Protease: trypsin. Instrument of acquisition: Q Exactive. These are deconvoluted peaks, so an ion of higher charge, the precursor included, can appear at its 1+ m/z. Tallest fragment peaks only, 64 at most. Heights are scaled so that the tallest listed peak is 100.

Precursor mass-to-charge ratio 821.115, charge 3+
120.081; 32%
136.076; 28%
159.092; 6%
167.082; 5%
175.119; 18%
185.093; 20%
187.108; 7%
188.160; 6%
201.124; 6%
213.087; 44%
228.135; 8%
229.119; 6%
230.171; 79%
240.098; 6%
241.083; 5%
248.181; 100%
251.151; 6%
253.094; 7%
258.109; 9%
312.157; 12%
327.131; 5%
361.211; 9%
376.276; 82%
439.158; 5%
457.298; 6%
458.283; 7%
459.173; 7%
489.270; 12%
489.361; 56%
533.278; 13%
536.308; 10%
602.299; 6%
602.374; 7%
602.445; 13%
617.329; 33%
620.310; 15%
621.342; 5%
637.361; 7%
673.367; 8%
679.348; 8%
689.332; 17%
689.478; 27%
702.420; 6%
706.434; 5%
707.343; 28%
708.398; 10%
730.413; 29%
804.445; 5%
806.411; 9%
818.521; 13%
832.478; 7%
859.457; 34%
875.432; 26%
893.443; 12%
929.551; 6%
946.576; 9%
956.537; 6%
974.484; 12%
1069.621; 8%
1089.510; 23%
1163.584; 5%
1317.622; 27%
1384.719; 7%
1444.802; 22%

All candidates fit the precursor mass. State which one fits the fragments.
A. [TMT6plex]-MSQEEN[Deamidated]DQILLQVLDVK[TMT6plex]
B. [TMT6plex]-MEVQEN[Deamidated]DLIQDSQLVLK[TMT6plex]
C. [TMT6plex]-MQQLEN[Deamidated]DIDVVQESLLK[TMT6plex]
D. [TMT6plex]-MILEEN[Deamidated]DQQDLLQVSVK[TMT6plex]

[TMT6plex]-MQQLEN[Deamidated]DIDVVQESLLK[TMT6plex], listed as C.

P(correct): 99%
Marked peaks: tag ion at 230.17, b1 at 361.21, y1 at 376.28, internal N[Deamidated]DID at 459.17, b2 at 489.27, y2 at 489.36, y3 at 602.45, b3 at 617.33, y4 at 689.48, a4 at 702.42, b4 at 730.41, y5 at 818.52, b5 at 859.46, y6-NH3 at 929.55, y6 at 946.58, b6 at 974.48, b7 at 1089.51, b9 at 1317.62